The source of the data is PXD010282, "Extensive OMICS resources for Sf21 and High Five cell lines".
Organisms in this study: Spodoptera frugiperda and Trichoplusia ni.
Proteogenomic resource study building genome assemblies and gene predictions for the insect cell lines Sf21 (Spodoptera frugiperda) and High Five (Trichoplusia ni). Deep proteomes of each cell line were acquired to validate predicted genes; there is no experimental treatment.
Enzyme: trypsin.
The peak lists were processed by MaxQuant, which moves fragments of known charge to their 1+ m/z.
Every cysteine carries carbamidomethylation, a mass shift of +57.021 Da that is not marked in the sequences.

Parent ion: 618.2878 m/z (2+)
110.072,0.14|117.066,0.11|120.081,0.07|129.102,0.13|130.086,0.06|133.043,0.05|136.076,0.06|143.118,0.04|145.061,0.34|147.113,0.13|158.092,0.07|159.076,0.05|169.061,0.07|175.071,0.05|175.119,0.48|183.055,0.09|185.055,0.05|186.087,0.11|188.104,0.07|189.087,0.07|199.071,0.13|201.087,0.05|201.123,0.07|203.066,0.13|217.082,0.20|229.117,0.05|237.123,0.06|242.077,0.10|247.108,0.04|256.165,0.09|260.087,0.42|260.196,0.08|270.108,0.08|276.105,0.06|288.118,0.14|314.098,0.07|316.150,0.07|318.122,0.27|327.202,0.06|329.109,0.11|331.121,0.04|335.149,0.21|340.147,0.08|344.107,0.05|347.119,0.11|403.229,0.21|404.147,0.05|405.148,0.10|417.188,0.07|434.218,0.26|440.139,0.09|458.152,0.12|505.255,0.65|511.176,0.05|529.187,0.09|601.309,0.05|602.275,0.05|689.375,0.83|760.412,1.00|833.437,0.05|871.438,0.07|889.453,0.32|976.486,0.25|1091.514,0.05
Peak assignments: 175.119 (y1), 335.149 (y2), 434.218 (y3), 505.255 (y4), 689.375 (y6), 760.412 (y7), 889.453 (y8), 976.486 (y9), 1091.514 (y10), 145.061 (b2), 260.087 (b3), 347.119 (b4), 158.092 (y1-NH3), 318.122 (y2-NH3), 417.188 (y3-NH3), 601.309 (y5-NH3), 871.438 (y8-H2O), 242.077 (b3-H2O), 329.109 (b4-H2O), 458.152 (b5-H2O), 529.187 (b6-H2O), 117.066 (a2), 175.071 (internal DS-CO), 185.055 (internal DS-H2O), 189.087 (internal SE-CO), 199.071 (internal SE-H2O), 201.087 (internal EA), 203.066 (internal DS), 217.082 (internal SE), 256.165 (internal AAL), 270.108 (internal SEA-H2O), 288.118 (internal SEA), 327.202 (internal AALA), 133.043 (imm(C(cam)))
Possible sequences:
1) SGDSEAALAVCR (0.99)
Molecular formula: C48H82N16O20S | Mass error: -0.1 ppm | Matched intensity: 76% | Bonds covered: 9 of 11 | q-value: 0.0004 | Protein: Vacuolar protein sorting-associated protein 11 homolog (LOC118271823, A0A9R0D880) | Protein positions: 683-694 | Precursor neutral mass: 1234.561 Da | Order not shown by the fragments: S1-G2, A7-L8